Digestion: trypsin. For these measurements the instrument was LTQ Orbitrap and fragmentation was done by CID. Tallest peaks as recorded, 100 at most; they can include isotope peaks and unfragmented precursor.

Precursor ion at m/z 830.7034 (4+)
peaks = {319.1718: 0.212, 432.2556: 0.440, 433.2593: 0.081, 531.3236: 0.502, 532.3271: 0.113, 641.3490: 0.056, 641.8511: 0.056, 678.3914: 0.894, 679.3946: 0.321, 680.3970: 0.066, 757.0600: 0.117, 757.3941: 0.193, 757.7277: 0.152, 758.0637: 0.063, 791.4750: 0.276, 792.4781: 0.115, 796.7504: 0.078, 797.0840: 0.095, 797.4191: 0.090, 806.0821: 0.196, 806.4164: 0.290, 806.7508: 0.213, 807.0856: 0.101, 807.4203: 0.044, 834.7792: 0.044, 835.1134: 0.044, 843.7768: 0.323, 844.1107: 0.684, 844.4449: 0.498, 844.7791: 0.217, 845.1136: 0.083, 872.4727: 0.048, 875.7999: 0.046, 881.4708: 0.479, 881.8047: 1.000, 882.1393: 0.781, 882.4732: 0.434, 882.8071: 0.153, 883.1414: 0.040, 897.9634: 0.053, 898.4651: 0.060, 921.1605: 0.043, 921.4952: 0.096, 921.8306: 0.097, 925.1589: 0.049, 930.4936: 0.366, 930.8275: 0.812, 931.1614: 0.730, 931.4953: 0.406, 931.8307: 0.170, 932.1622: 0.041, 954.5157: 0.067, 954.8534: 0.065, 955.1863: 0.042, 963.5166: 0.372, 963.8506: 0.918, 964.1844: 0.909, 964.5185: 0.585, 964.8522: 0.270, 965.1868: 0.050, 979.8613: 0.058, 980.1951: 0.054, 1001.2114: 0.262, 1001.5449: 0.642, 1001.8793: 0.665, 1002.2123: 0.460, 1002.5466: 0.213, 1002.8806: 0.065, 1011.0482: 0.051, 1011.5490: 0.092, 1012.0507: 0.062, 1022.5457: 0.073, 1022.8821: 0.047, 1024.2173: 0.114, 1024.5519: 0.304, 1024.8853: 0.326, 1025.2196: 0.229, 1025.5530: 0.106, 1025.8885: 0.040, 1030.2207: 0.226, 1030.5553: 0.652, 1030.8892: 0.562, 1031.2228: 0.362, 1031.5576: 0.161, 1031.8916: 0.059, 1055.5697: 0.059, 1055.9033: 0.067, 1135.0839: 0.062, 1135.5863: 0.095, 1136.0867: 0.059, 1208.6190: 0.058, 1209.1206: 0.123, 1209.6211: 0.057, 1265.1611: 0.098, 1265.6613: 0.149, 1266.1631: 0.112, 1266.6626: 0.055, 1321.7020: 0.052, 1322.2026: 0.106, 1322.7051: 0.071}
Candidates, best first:
  (+43.01)-IVQFQSKPNTILLPHHADADFLLFVLSGR | 50%
Measured neutral mass: 3318.784 Da
What each peak is:
  319.1718 y3
  432.2556 y4
  433.2593 y4 isotope
  531.3236 y5
  532.3271 y5 isotope
  678.3914 y6
  679.3946 y6 isotope
  680.3970 y6 2nd isotope
  757.0600 b20^3+
  757.3941 b20^3+ isotope
  757.7277 b20^3+ 2nd isotope
  758.0637 b20^3+ 3rd isotope
  791.4750 y7
  792.4781 y7 isotope
  806.0821 b21^3+
  806.4164 b21^3+ isotope
  806.7508 b21^3+ 2nd isotope
  807.0856 b21^3+ 3rd isotope
  843.7768 b22^3+
  844.1107 b22^3+ isotope
  844.4449 b22^3+ 2nd isotope
  844.7791 b22^3+ 3rd isotope
  881.4708 b23^3+
  881.8047 b23^3+ isotope
  882.1393 b23^3+ 2nd isotope
  882.4732 b23^3+ 3rd isotope
  897.9634 y16^2+
  898.4651 y16^2+ isotope
  930.4936 b24^3+
  930.8275 b24^3+ isotope
  931.1614 b24^3+ 2nd isotope
  931.4953 b24^3+ 3rd isotope
  963.5166 b25^3+
  963.8506 b25^3+ isotope
  964.1844 b25^3+ 2nd isotope
  964.5185 b25^3+ 3rd isotope
  1001.2114 b26^3+
  1001.5449 b26^3+ isotope
  1001.8793 b26^3+ 2nd isotope
  1002.2123 b26^3+ 3rd isotope
  1011.0482 y18^2+
  1011.5490 y18^2+ isotope
  1012.0507 y18^2+ 2nd isotope
  1030.2207 b27^3+
  1030.5553 b27^3+ isotope
  1030.8892 b27^3+ 2nd isotope
  1031.2228 b27^3+ 3rd isotope
  1135.0839 b20^2+
  1135.5863 b20^2+ isotope
  1136.0867 b20^2+ 2nd isotope
  1208.6190 b21^2+
  1209.1206 b21^2+ isotope
  1209.6211 b21^2+ 2nd isotope
  1265.1611 b22^2+
  1265.6613 b22^2+ isotope
  1266.1631 b22^2+ 2nd isotope
  1266.6626 b22^2+ 3rd isotope
  1321.7020 b23^2+
  1322.2026 b23^2+ isotope
  1322.7051 b23^2+ 2nd isotope